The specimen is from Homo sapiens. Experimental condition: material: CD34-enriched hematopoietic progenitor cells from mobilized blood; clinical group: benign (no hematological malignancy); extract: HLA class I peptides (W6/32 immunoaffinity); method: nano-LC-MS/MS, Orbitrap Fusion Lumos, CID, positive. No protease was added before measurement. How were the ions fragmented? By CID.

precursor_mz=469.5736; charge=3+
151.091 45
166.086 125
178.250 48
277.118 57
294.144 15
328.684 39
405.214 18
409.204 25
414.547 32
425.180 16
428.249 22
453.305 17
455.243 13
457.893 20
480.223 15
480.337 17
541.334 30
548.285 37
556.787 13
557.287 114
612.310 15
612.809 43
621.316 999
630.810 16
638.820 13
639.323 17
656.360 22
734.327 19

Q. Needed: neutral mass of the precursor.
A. The calculation (m/z − 1.00728) × 3 returns 1405.699 Da.

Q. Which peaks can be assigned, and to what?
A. 166.09 y1, 294.14 y2, 480.22 y3, 428.25 b4, 541.33 b5, 656.36 b6, 328.68 b6++, 557.29 b9++, 621.32 b10++, 277.12 y2-NH3, 734.33 y5-NH3, 425.18 y6-NH3++, 455.24 b8-H2O++, 548.29 b9-H2O++, 612.31 b10-H2O++, 612.81 b10-NH3++

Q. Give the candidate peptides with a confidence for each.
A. KALDLDDRWQF [99%]

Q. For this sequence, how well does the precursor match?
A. A theoretical m/z of 469.5736 puts the error at 0.0 ppm.

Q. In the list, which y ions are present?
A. y1, y2 and y3.

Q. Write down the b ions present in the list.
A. b4, b5, b6, b9 and b10.